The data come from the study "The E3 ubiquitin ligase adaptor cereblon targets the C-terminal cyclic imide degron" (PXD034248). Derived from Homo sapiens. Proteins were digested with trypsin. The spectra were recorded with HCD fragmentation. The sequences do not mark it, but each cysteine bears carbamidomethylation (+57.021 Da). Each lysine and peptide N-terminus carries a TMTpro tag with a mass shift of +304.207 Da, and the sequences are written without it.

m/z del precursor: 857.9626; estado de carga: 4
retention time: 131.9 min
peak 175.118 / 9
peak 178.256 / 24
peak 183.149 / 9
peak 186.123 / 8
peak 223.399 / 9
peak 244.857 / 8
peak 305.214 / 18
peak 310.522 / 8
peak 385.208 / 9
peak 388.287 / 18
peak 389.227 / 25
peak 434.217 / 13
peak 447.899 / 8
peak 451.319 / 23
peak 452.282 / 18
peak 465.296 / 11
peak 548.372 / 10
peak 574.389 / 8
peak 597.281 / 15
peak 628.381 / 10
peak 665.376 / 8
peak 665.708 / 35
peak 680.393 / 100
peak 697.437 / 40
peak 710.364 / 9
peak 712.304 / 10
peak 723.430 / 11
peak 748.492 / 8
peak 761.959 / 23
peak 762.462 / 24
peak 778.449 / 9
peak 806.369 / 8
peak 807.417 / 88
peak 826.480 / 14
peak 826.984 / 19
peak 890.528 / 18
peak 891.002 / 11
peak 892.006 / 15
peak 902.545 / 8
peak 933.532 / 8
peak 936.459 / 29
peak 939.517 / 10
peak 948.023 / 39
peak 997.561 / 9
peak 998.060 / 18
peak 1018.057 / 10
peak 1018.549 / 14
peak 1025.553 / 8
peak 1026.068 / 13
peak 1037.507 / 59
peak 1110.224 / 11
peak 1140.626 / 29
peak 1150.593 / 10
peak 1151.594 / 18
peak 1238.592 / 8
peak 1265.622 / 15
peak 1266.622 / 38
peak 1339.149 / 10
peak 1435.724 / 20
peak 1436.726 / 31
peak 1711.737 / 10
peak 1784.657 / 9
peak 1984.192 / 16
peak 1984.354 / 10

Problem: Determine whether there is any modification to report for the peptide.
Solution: No, none.

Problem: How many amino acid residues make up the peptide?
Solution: Number of residues: 24.

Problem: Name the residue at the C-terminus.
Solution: R (arginine).

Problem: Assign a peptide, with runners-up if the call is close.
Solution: FIDPLAKEEENVGIDITEPLYMQR
Confidence in the match: 99%

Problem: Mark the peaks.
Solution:
b3: 680.39
y6: 807.42
y8: 1037.51
b7++: 697.44
b11++: 948.02
y12 iso1: 1436.73
y7: 936.46
b8++ iso1: 762.46
b8++: 761.96
y12: 1435.72
b9++ iso1: 826.98
b1: 452.28
b12++ iso1: 998.06
whole tag: 305.21
b5: 890.53
y10: 1265.62
y4: 597.28
b9++: 826.48
b13++: 1026.07
y3: 434.22
b10++: 891.00
y9: 1150.59
b11-NH3++: 939.52
y5: 710.36
int(VGID): 385.21
b12++: 997.56
y1: 175.12

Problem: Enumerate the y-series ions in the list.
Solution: y1, y3, y4, y5, y6, y7, y8, y9, y10 and y12.

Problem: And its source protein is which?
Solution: DNA replication licensing factor MCM4 (MCM4, P33991), residues 173 to 196.